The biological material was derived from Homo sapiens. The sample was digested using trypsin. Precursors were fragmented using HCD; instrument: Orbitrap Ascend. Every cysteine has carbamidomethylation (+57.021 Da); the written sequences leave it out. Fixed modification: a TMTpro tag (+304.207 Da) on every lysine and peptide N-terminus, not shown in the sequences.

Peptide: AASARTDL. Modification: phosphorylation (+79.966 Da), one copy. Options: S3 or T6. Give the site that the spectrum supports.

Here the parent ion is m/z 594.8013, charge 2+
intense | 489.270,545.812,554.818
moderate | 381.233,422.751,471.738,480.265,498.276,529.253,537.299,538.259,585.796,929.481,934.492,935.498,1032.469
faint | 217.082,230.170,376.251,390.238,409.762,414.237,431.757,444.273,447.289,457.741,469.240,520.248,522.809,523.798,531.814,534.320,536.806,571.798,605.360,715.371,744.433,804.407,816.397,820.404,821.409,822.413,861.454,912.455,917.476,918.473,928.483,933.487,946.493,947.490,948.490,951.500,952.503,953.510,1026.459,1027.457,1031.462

b5^2 at 381.233, b3 at 534.320 and b4 at 605.360 will fit T6 but will not fit S3. Position of the modification: T6. Written out: AASART[Phospho]DL.

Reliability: almost certain
Ion assignments:
- 376.251: b1
- 381.233: b5^2
- 422.751: b6-98^2
- 447.289: b2
- 471.738: b6^2
- 480.265: b7-98^2
- 520.248: b7-18^2
- 529.253: b7^2
- 534.320: b3
- 545.812: parent-98^2
- 585.796: parent-18^2
- 605.360: b4
- 715.371: y7-98
- 744.433: b5-17